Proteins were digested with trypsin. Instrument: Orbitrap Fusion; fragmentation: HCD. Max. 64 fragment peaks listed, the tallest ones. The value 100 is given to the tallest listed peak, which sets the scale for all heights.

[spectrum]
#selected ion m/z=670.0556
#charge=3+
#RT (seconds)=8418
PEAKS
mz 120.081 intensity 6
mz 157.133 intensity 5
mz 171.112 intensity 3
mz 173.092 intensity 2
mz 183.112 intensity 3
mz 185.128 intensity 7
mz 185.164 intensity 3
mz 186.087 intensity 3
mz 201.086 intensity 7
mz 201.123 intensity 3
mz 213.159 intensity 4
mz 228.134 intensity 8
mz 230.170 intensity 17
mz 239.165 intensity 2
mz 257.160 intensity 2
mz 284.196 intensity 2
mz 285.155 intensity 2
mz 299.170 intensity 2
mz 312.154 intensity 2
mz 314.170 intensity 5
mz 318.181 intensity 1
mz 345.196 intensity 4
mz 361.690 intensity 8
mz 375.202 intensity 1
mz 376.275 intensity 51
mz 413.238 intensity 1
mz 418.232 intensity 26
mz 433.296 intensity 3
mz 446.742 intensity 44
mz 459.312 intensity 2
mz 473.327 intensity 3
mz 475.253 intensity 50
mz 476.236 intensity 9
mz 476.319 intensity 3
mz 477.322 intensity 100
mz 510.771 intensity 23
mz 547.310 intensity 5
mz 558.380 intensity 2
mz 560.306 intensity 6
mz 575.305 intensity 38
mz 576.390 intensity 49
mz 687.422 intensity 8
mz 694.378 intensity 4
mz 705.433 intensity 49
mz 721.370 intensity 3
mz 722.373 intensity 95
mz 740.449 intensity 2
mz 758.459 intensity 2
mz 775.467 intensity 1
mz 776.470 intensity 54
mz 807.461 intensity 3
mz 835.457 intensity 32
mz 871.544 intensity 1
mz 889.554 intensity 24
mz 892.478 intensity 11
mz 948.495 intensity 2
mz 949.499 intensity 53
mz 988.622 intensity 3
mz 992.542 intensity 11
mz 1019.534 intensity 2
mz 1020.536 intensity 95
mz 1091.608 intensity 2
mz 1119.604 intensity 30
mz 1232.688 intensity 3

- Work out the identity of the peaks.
  376.275 → y1 +K(tmt)
477.322 → y2 +T
239.165 → y2++
576.390 → y3 +V
705.433 → y4 +E
776.470 → y5 +A
889.554 → y6 +L
988.622 → y7 +V
345.196 → b1 +(tmt)-D
476.236 → b2 +M
575.305 → b3 +V
722.373 → b4 +F
835.457 → b5 +I
892.478 → b6 +G
949.499 → b7 +G
1020.536 → b8 +A
1119.604 → b9 +V
1232.688 → b10 +L
459.312 → y2-H2O
558.380 → y3-H2O
687.422 → y4-H2O
758.459 → y5-H2O
871.544 → y6-H2O
547.310 → a3
694.378 → a4
807.461 → a5
992.542 → a8
1091.608 → a9
157.133 → int LA-CO
171.112 → int IG
173.092 → int AE-CO
183.112 → int VT-H2O
185.128 → int LA
185.164 → int VL-CO
186.087 → int GGA
201.086 → int AE
201.123 → int VT
213.159 → int VL
228.134 → int IGG
284.196 → int AVL
285.155 → int GGAV
299.170 → int IGGA
314.170 → int LAE
318.181 → int FIG
375.202 → int FIGG
413.238 → int VLAE
120.081 → immonium F
230.170 → tag ion

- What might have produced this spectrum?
  1) (tmt)-DMVFIGGAVLAEVTK(tmt) (very high)